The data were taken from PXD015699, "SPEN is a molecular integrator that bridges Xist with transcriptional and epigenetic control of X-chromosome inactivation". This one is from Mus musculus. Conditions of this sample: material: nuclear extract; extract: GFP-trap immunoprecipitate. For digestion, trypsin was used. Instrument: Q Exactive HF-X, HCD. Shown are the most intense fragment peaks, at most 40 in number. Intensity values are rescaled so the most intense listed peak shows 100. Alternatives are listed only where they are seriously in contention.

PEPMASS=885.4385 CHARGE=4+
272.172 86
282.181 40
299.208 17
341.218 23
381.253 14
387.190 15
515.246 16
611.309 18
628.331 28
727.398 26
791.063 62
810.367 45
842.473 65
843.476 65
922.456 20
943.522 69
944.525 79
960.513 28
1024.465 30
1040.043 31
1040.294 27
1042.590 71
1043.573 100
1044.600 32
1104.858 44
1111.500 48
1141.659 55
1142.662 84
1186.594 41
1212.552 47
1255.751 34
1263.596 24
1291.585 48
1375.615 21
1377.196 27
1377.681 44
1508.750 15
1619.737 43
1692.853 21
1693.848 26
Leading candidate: VKAIYDIERPDLITYEPFYTSGYEDKQER, probability 0.60
Measured neutral mass: 3537.725 Da
Interpreted peaks: y8 at 1024.465 | y9 at 1111.500 | y10 at 1212.552 | y11 at 1375.615 | y13 at 1619.737 | y13^2 at 810.367 | b3 at 299.208 | b16^2 at 960.513 | b3-17 at 282.181
Likely interfering peptide: TGIDQLVVTPISQAQAK (2+), giving b4 at 387.190 | b5 at 515.246 | b6 at 628.331 | b7 at 727.398 | y8 at 842.473 | y9 at 943.522 | y10 at 1042.590 | y11 at 1141.659